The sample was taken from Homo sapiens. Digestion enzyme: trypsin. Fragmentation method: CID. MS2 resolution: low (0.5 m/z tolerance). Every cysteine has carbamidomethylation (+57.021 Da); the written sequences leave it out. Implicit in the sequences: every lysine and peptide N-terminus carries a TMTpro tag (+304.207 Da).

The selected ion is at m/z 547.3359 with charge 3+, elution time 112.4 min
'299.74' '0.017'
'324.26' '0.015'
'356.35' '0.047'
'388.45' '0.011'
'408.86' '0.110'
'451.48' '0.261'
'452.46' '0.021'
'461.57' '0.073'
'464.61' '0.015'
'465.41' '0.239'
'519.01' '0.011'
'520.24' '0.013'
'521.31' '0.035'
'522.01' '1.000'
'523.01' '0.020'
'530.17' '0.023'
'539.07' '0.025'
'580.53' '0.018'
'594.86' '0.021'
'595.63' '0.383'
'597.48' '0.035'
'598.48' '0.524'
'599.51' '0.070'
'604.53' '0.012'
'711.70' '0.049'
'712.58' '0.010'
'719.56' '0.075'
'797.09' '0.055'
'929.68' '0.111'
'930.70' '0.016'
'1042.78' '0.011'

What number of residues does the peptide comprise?
9 residues long.

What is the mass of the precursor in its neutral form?
1638.986 Da [(m/z − 1.00728) × 3].

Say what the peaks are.
451.48 = y1+ +K, 598.48 = y2+ +F, 711.70 = y3+ +L, 356.35 = y3++, 461.57 = y5++ +PL, 604.53 = b3+ +DAI, 719.56 = b4+ +D, 408.86 = b5++ +P, 929.68 = b6+ +L, 465.41 = b6++, 1042.78 = b7+ +L, 522.01 = b7++, 595.63 = b8++ +F, 452.46 = y1+ 13C, 599.51 = y2+ 13C, 712.58 = y3+ 13C, 930.70 = b6+ 13C

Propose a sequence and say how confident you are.
DAIDPLLFK, 99%

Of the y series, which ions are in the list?
y1, y2, y3 and y5.

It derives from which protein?
Bromodomain adjacent to zinc finger domain protein 1A (BAZ1A, Q9NRL2), residues 183 to 191.